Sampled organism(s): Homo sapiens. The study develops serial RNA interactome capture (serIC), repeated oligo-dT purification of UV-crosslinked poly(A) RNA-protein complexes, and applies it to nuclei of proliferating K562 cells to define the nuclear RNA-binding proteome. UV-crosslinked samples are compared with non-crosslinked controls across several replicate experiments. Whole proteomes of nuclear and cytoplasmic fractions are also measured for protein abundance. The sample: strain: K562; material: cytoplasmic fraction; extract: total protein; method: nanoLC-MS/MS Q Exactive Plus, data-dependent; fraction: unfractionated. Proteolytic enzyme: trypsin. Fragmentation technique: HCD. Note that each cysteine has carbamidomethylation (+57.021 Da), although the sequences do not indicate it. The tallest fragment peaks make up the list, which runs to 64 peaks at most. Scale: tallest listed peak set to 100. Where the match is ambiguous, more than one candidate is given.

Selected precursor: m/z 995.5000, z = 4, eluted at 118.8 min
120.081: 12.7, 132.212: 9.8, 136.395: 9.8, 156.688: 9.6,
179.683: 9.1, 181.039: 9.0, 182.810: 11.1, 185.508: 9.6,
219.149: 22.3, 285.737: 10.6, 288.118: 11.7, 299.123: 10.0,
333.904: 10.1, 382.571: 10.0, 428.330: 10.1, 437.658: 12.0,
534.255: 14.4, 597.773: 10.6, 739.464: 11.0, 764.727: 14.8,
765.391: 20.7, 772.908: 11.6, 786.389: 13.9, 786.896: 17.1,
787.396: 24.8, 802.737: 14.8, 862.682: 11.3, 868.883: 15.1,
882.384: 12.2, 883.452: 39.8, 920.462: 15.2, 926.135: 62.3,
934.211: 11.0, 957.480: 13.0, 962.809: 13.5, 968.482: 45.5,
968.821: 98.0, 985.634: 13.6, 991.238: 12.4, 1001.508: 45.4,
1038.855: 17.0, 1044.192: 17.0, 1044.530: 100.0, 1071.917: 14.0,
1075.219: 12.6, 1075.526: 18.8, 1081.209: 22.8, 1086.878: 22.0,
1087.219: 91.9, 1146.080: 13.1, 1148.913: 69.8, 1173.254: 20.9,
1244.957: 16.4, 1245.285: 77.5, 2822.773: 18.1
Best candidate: FVSEAWQQVQQQLDGGPAGEGGPRPVQYVERTPNPR isolated at M+1, probability 60%
Precursor neutral mass: 3977.971 Da (M+1 peak)
Annotated peaks:
120.081 → imm(F)
219.149 → a2+
288.118 → int SEA
534.255 → b5+
802.737 → y23+++
968.482 → y27+++
968.821 → y27+++ iso1
1001.508 → y28+++
1044.192 → y29+++
1044.530 → y29+++ iso1
1075.526 → b9+
1086.878 → y30+++
1087.219 → y30+++ iso1
1146.080 → y22++
1148.913 → y31+++